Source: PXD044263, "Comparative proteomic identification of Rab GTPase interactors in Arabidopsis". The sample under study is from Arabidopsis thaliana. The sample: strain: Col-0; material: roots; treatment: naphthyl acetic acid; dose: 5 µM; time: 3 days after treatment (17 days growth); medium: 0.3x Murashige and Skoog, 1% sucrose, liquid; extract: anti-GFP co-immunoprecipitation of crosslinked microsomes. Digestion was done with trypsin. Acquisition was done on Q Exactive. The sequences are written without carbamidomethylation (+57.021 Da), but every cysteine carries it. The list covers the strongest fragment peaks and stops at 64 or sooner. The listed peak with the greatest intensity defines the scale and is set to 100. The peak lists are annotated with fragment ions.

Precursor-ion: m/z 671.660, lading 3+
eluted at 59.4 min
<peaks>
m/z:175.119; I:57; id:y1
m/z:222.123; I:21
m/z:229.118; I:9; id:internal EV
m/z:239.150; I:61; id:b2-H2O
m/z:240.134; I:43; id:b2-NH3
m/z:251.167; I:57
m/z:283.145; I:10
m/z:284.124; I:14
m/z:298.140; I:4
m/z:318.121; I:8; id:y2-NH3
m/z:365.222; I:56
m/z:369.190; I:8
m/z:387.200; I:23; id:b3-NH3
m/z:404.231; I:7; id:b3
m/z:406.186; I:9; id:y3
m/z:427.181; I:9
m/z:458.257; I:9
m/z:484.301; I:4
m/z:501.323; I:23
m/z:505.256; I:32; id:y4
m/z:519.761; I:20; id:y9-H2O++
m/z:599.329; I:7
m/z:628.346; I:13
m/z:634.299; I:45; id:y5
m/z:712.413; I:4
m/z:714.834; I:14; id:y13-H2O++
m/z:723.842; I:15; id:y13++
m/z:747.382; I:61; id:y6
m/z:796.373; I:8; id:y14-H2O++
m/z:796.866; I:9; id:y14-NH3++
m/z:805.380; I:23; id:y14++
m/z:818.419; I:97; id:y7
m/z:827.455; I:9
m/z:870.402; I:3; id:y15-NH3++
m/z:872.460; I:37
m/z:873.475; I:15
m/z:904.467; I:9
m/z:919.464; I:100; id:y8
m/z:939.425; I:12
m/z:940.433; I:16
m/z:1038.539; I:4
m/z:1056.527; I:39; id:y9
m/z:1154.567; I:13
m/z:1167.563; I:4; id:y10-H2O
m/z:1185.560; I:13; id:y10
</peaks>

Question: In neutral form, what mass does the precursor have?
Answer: The m/z less the proton mass (1.00728), all multiplied by 3, is 2011.958 Da.

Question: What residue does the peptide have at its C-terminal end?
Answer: Arginine, symbol R.

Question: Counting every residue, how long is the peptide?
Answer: 17 residues in total.

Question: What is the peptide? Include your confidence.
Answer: QKFYGGFEHTALEVACR [very strong, 99%]

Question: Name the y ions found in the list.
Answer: y1, y3, y4, y5, y6, y7, y8, y9, y10, y13 and y14.